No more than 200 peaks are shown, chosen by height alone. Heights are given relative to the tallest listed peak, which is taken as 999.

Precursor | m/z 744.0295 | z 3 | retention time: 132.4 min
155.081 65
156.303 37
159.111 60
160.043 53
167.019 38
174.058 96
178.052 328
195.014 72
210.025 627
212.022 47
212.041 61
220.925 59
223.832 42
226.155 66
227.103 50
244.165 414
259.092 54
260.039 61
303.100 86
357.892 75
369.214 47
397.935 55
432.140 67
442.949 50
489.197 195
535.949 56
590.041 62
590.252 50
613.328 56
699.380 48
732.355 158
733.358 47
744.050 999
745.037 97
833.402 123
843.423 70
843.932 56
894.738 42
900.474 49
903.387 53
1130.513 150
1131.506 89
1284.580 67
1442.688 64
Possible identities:
1. [Acetyl]-MEEISDRLNPGITPEFDPK, probability 99%
PTMs: acetylation on the N-terminus | Elemental formula: C97H152N24O34S | Cleavages seen: 10 of 18 | Precursor neutral mass: 2229.067 Da
Fragment ions: 244.17 [y2], 732.36 [y6], 833.40 [y7], 843.42 [y15^2], 174.06 [b1], 303.10 [b2], 432.14 [b3], 903.39 [b7], 1130.51 [b9], 1284.58 [b11], 226.16 [y2-H2O], 369.21 [PGIT internal], 489.20 [PEFD internal], 733.36 [y6 isotope]

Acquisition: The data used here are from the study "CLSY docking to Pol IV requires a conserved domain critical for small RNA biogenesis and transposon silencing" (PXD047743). The sample derives from Arabidopsis thaliana. Immunoprecipitation and mass spectrometry of Pol IV complexes from Arabidopsis flowers. NRPD1-3xFLAG variants (wild type, CYC to AAA, YPMF to AAAA) were expressed in nrpd1-3 mutants to test association with CLSY proteins. Non-transgenic wild type controls were used for CLSY IPs. Recorded for this sample: material: flowers, immunoprecipitated. Proteins were digested with trypsin. Analysis was carried out on Q Exactive.